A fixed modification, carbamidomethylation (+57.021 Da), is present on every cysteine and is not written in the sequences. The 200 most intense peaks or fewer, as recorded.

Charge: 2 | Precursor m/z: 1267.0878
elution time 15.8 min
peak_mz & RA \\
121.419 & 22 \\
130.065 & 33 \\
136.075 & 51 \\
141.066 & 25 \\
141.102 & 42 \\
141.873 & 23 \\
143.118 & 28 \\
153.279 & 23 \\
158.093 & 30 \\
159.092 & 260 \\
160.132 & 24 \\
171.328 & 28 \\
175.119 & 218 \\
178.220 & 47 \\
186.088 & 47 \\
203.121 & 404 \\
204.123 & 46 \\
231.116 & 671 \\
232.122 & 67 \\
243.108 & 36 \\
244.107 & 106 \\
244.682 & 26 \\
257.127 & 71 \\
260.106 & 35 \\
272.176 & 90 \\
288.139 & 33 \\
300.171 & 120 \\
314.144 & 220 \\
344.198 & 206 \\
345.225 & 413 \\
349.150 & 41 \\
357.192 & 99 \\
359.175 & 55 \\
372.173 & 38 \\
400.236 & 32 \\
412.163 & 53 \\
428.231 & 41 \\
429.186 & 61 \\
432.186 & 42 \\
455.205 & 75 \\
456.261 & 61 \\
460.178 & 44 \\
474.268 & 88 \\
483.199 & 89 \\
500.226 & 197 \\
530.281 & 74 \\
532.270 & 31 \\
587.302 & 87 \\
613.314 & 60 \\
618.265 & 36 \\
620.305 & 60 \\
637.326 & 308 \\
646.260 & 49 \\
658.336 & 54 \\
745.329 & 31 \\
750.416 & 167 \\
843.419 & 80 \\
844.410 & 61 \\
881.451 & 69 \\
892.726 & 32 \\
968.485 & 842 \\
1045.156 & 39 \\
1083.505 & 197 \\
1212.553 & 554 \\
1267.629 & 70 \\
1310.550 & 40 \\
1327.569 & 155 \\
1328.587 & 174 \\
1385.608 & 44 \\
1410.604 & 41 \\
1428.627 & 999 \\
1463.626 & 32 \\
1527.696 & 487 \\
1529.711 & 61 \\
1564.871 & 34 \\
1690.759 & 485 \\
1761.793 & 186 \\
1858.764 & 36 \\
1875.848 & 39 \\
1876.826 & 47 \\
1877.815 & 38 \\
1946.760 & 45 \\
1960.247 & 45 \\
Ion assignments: 1428.627: y12, 968.485: y8, 231.116: b2, 1212.553: y10, 1527.696: y13, 1690.759: y14, 345.225: y3, 203.121: a2, 637.326: y5, 159.092: W immonium, 314.144: internal GANA, 175.119: y1, 344.198: b3, 1083.505: y9, 1761.793: y15, 750.416: y6, 1327.569: y11, 300.171: internal IW, 244.107: internal WG, 357.192: internal IWG, 272.176: internal IW-CO, 474.268: y4, 587.302: b5, 843.419: b8, 530.281: b4, 881.451: y7, 232.122: b2 iso1, 429.186: internal WGAN, 456.261: y4-H2O, 620.305: y5-NH3, 658.336: b6, 136.075: Y immonium, 186.088: internal AN, 204.123: a2 iso1, 1410.604: y12-H2O, 428.231: internal IWGA, 349.150: internal NAY, 1310.550: y11-NH3, 1875.848: y16, 243.108: internal GAN, 158.093: y1-NH3
Suggested sequence: MVIWGANAYVTDEDSMIYEGIR
Probability: 99%
Other possibilities: none in contention
PTMs: none
Monoisotopic mass: 2532.1665 Da
Precursor mass error: -2.2 ppm
Bonds covered: 19 of 21
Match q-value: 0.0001
Measured neutral mass: 2532.161 Da
Stretches of unproven order: M1-V2, G20-I21

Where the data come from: The sample: material: cells. The digest was prepared with trypsin. MS instrument: Orbitrap Fusion Lumos.